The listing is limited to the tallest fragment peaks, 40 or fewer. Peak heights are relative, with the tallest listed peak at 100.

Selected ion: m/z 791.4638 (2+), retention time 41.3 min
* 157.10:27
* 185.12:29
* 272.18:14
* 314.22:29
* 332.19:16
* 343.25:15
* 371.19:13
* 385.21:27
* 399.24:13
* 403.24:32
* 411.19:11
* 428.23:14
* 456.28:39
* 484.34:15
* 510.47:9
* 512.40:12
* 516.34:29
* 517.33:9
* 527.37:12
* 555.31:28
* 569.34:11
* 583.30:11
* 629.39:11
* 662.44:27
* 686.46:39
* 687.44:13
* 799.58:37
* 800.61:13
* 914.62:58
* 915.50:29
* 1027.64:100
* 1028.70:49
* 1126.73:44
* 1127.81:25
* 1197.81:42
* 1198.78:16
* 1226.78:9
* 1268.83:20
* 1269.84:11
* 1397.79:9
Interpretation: ALEAAVIDLGIIAGQK
Conf.: 99%
PTMs: none | Theoretical neutral mass: 1580.9138 Da | Precursor mass error: -0.4 ppm | Backbone bonds with an ion: 12 of 15 | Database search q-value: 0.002 | Precursor neutral mass: 1580.913 Da | Residues the ladder does not order: A1-L2, G14-K16
Assigned peaks:
332.19,y3
403.24,y4
516.34,y5
629.39,y6
686.46,y7
799.58,y8
914.62,y9
1027.64,y10
1126.73,y11
1197.81,y12
1268.83,y13
1397.79,y14
185.12,b2
314.22,b3
385.21,b4
456.28,b5
555.31,b6
157.10,a2
428.23,a5
527.37,a6
517.33,y5 iso1
687.44,y7 iso1
800.61,y8 iso1
915.50,y9 iso1
1028.70,y10 iso1
1127.81,y11 iso1
1198.78,y12 iso1
1269.84,y13 iso1

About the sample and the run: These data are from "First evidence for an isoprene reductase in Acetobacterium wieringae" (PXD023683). Sample conditions: organism: enrichment culture (Acetobacterium wieringae and Comamonas sp.); material: cells; medium: H2/bicarbonate minimal medium; treatment: isoprene; time: 10 days. Protein digestion was performed with trypsin. For these measurements the instrument was Orbitrap Fusion Lumos and fragmentation was done by HCD. Fragments were measured at unit resolution, so match them within 0.5 m/z.